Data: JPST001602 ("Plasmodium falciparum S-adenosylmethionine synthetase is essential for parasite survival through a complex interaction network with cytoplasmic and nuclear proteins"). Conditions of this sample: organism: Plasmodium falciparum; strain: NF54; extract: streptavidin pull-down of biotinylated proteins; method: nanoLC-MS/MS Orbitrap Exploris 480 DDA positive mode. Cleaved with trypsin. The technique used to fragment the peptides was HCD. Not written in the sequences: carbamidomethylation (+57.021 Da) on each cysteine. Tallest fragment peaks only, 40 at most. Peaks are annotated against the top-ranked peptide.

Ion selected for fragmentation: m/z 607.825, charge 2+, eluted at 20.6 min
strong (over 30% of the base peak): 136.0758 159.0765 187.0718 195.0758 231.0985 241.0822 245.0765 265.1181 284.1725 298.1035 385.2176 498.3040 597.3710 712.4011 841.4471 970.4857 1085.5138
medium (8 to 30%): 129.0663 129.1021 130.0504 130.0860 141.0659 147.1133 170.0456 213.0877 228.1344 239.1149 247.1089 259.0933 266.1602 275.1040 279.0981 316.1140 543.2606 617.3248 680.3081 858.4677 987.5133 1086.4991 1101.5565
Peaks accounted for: {"y1-H2O+": 129.1021, "y1-NH3+": 130.0860, "y1+": 147.1133, "b2+": 228.1344, "y5+": 617.3248, "y7-NH3+": 841.4471, "y7+": 858.4677, "y8-NH3+": 970.4857, "y8+": 987.5133, "y9+": 1101.5565}
Peptide: INELQNNLEK
Confidence in the match: 0.98
Chemical formula: C51H87N15O19
Theoretical neutral mass: 1213.6303 Da
Share of listed intensity explained: 17%
Bond coverage: 5 of 9
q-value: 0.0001
Precursor neutral mass: 1213.635 Da
Apparently also in the isolation window: EEGEEYDEEDVITHK, 3+, precursor 607.93. Ions: b2+ 259.0933, y2+ 284.1725, b3+ 316.1140, y3+ 385.2176, y4+ 498.3040, y5+ 597.3710, y6+ 712.4011, y9+ 1085.5138